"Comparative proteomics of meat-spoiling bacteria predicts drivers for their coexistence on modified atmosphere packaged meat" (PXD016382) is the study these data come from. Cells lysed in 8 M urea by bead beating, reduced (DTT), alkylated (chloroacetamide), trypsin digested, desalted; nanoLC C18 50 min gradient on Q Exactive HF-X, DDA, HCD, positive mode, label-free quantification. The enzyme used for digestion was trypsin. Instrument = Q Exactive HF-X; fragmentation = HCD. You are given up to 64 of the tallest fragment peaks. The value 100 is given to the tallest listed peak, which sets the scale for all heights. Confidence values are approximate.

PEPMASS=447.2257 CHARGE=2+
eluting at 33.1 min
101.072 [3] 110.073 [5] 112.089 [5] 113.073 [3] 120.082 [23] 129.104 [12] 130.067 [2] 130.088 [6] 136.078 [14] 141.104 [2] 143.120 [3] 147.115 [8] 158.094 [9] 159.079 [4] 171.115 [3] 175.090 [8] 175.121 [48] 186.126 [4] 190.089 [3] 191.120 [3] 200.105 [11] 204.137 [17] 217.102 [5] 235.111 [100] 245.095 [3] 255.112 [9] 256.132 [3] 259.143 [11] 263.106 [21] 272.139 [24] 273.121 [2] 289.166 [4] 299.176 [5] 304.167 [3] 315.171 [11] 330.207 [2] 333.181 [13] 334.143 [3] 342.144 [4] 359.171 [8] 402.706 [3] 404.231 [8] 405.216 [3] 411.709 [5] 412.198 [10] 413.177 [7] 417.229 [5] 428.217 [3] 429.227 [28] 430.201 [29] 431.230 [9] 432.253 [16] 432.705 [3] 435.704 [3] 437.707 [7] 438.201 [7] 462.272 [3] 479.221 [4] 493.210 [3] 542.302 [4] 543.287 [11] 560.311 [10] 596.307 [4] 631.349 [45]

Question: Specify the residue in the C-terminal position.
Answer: K, lysine.

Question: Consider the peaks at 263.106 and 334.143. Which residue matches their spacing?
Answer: Gap of 71.037 observed, consistent with residue mass 71.037 for alanine (A).

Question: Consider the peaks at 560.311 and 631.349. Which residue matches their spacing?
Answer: The gap is 71.038, which matches alanine (A), residue mass 71.037.

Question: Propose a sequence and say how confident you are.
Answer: DFAQVEGK
Reliability: confident

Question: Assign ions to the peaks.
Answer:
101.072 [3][immonium Q] 110.073 [5][none] 112.089 [5][none] 113.073 [3][none] 120.082 [23][immonium F] 129.104 [12][y1-H2O] 130.067 [2][none] 130.088 [6][y1-NH3] 136.078 [14][none] 141.104 [2][none] 143.120 [3][none] 147.115 [8][y1] 158.094 [9][none] 159.079 [4][none] 171.115 [3][none] 175.090 [8][none] 175.121 [48][none] 186.126 [4][y2-H2O] 190.089 [3][none] 191.120 [3][none] 200.105 [11][AQ internal] 204.137 [17][y2] 217.102 [5][none] 235.111 [100][a2] 245.095 [3][b2-H2O] 255.112 [9][none] 256.132 [3][none] 259.143 [11][none] 263.106 [21][b2] 272.139 [24][none] 273.121 [2][none] 289.166 [4][none] 299.176 [5][AQV internal] 304.167 [3][none] 315.171 [11][y3-H2O] 330.207 [2][none] 333.181 [13][y3] 334.143 [3][b3] 342.144 [4][none] 359.171 [8][none] 402.706 [3][none] 404.231 [8][none] 405.216 [3][none] 411.709 [5][none] 412.198 [10][none] 413.177 [7][none] 417.229 [5][none] 428.217 [3][AQVE internal] 429.227 [28][none] 430.201 [29][none] 431.230 [9][none] 432.253 [16][y4] 432.705 [3][none] 435.704 [3][none] 437.707 [7][none] 438.201 [7][none] 462.272 [3][none] 479.221 [4][none] 493.210 [3][none] 542.302 [4][y5-H2O] 543.287 [11][y5-NH3] 560.311 [10][y5] 596.307 [4][none] 631.349 [45][y6]

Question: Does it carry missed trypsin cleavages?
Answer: None were missed.